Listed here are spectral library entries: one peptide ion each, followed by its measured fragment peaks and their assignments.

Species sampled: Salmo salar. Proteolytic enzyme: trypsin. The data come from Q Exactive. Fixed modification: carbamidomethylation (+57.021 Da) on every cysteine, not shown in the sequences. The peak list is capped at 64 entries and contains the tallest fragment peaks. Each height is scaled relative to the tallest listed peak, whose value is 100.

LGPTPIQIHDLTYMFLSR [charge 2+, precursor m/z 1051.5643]
    171.113 -- 19.7 (b2)
    181.097 -- 18.5
    183.149 -- 27.0
    204.087 -- 28.5
    210.025 -- 37.9
    227.103 -- 22.3
    274.092 -- 27.5
    298.097 -- 18.8
    303.092 -- 20.3
    314.136 -- 8.5
    339.202 -- 48.4 (internal PIQ)
    351.202 -- 21.4 (b4-18)
    393.168 -- 9.4
    411.184 -- 10.1
    425.168 -- 7.7
    434.131 -- 7.6
    448.258 -- 7.3 (b5-18)
    452.287 -- 10.4 (internal PIQI)
    522.311 -- 5.7
    524.263 -- 17.3
    541.247 -- 6.4
    552.264 -- 17.4
    595.301 -- 32.7
    635.295 -- 5.7
    653.344 -- 6.5 (y5)
    683.309 -- 6.2
    684.322 -- 6.5
    708.385 -- 32.0
    753.387 -- 8.1 (y12-18^2+)
    777.328 -- 5.9
    813.872 -- 16.0
    814.385 -- 30.4
    836.452 -- 49.2
    858.364 -- 8.7
    867.455 -- 56.9 (y14^2+)
    917.452 -- 22.0 (y7)
    923.446 -- 7.6
    966.491 -- 5.8
    972.463 -- 7.3
    995.512 -- 18.1
    1030.536 -- 43.2 (y8)
    1075.486 -- 20.2
    1081.502 -- 16.6
    1085.562 -- 6.0
    1145.549 -- 48.1
    1190.528 -- 8.6
    1242.744 -- 10.1
    1265.621 -- 9.6
    1282.624 -- 100.0 (y10)
    1303.607 -- 9.1
    1395.706 -- 48.3 (y11)
    1506.763 -- 9.0
    1509.724 -- 7.1
    1523.767 -- 25.1 (y12)
    1529.695 -- 6.5
    1626.750 -- 8.7
    1636.844 -- 8.4 (y13)
    1733.907 -- 38.5 (y14)
Estimated probability: 99%

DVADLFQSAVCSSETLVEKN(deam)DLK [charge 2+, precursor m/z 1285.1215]
    168.065 -- 17.6
    187.107 -- 46.3 (a2)
    204.086 -- 40.8
    215.102 -- 49.4 (b2)
    260.196 -- 53.3 (y2)
    276.133 -- 16.5 (internal FQ)
    286.139 -- 17.8 (b3)
    355.160 -- 15.9
    366.137 -- 14.2
    375.223 -- 38.1 (y3)
    381.038 -- 10.2
    401.165 -- 100.0 (b4)
    415.184 -- 13.2
    473.237 -- 13.3
    486.255 -- 34.2 (a5)
    490.249 -- 78.7 (y4)
    514.249 -- 55.9 (b5)
    618.347 -- 46.4 (y5)
    631.291 -- 9.5
    652.303 -- 12.1
    661.320 -- 20.2 (b6)
    716.348 -- 11.2
    729.364 -- 12.9
    747.385 -- 59.3 (y6)
    759.326 -- 13.3
    846.456 -- 49.8 (y7)
    947.436 -- 13.8 (b9)
    959.537 -- 17.5 (y8)
    1006.538 -- 15.4
    1060.584 -- 14.1 (y9)
    1189.627 -- 15.7 (y10)
    1363.646 -- 15.1
    1523.724 -- 55.7 (y13)
    1622.766 -- 17.0
    1780.863 -- 35.8 (y16)
    1878.919 -- 13.8
    1892.891 -- 15.1
    2088.199 -- 16.1
Estimated probability: 99%

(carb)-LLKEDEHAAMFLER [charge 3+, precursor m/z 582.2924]
    157.097 -- 22.2 (b1)
    175.118 -- 39.8 (y1)
    199.180 -- 26.8
    203.084 -- 42.3 (internal AM)
    210.025 -- 33.2
    215.138 -- 29.3
    244.164 -- 25.6
    251.149 -- 30.2
    260.196 -- 20.5
    267.134 -- 23.1
    286.175 -- 11.2
    304.162 -- 3.8 (y2)
    316.167 -- 16.4
    320.137 -- 10.8
    358.208 -- 8.0
    362.206 -- 8.7
    364.232 -- 20.5
    375.222 -- 19.9
    417.209 -- 8.3
    419.225 -- 16.3
    433.223 -- 13.3
    440.728 -- 11.2
    454.727 -- 16.1 (b7^2+)
    487.745 -- 16.8 (y8^2+)
    490.247 -- 8.2 (b8^2+)
    493.276 -- 16.8
    502.209 -- 12.9 (internal KEDE)
    525.761 -- 3.0 (b9^2+)
    564.312 -- 34.9 (y4)
    568.285 -- 7.9
    615.318 -- 36.1
    635.373 -- 18.4
    639.274 -- 14.5
    665.299 -- 12.6 (y11-18^2+)
    674.301 -- 19.6 (y11^2+)
    695.352 -- 53.1 (y5)
    721.383 -- 30.8
    738.347 -- 44.5 (y12^2+)
    748.300 -- 12.2
    766.389 -- 100.0 (y6)
    781.345 -- 7.7
    795.391 -- 17.0
    837.425 -- 99.1 (y7)
    859.325 -- 2.2
    877.345 -- 2.5
    878.347 -- 2.9
    892.255 -- 2.7
    974.485 -- 24.3 (y8)
    990.436 -- 6.2
    1103.529 -- 6.5 (y9)
    1218.559 -- 8.4 (y10)
    1347.593 -- 8.0 (y11)
Estimated probability: 85%

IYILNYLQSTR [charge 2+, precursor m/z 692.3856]
    175.119 -- 17.9 (y1)
    210.025 -- 54.7
    221.128 -- 40.8
    247.063 -- 12.0
    249.159 -- 100.0 (a2)
    259.075 -- 12.4
    277.154 -- 94.4 (b2)
    310.176 -- 6.2
    363.198 -- 10.7 (y3)
    388.122 -- 8.9
    390.235 -- 16.0 (b3)
    406.143 -- 6.3
    407.265 -- 8.9
    459.258 -- 6.4
    474.238 -- 4.3
    491.256 -- 16.4 (y4)
    504.282 -- 5.7 (internal YILN)
    514.370 -- 5.9
    520.288 -- 2.7
    563.353 -- 10.8
    587.318 -- 3.4 (y5-17)
    604.341 -- 36.2 (y5)
    628.355 -- 3.0
    666.402 -- 2.7
    673.360 -- 5.7
    678.381 -- 5.6
    767.404 -- 34.8 (y6)
    774.524 -- 2.5
    864.426 -- 12.1 (y7-17)
    871.575 -- 28.3
    878.488 -- 6.7
    881.447 -- 81.6 (y7)
    905.409 -- 2.7
    917.379 -- 2.8
    977.508 -- 6.3 (y8-17)
    994.529 -- 82.2 (y8)
    999.649 -- 2.3
    1005.495 -- 6.1
    1006.553 -- 13.0
    1070.505 -- 5.6
    1107.614 -- 61.6 (y9)
    1113.709 -- 6.2
    1137.598 -- 8.4
    1184.758 -- 2.9
    1185.762 -- 3.3
    1270.677 -- 8.7 (y10)
    1283.818 -- 2.0
Estimated probability: 99%

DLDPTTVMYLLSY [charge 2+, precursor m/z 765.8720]
    182.081 -- 68.3 (y1)
    184.073 -- 85.1
    201.123 -- 100.0 (a2)
    223.108 -- 21.8
    229.118 -- 30.1 (b2)
    269.112 -- 71.0 (y2)
    282.144 -- 23.5
    295.111 -- 21.5 (internal MY)
    324.190 -- 28.7
    344.142 -- 13.4 (b3)
    379.160 -- 9.3
    381.211 -- 11.5
    399.224 -- 16.6 (internal PTTV)
    408.193 -- 20.4 (internal MYL)
    437.275 -- 9.3
    477.212 -- 3.4
    496.235 -- 9.9
    512.255 -- 3.0
    514.251 -- 6.8
    530.264 -- 13.5 (internal PTTVM)
    548.278 -- 2.2
    590.297 -- 7.0
    609.323 -- 2.9
    625.283 -- 2.5 (b6-18)
    645.292 -- 2.2
    675.316 -- 8.9
    693.327 -- 11.4 (internal PTTVMY)
    724.349 -- 11.7 (b7-18)
    742.361 -- 12.9 (b7)
    778.417 -- 6.0
    788.405 -- 6.3
    806.405 -- 6.6
    808.349 -- 10.5
    855.389 -- 7.1 (b8-18)
    873.396 -- 16.4 (b8)
    903.422 -- 2.9
    921.437 -- 7.7
    929.443 -- 8.1
    1018.454 -- 3.6 (b9-18)
    1034.497 -- 3.2
    1036.464 -- 9.7 (b9)
    1052.527 -- 6.3
    1092.495 -- 15.4
    1149.549 -- 3.2 (b10)
    1153.588 -- 3.2
    1181.573 -- 5.8
    1206.589 -- 3.6
    1223.617 -- 11.3
    1224.633 -- 14.9
    1251.626 -- 7.6
    1354.648 -- 3.8
    1355.663 -- 8.7
    1384.646 -- 2.5
    1400.669 -- 2.2
    1423.734 -- 2.2
Estimated probability: 99%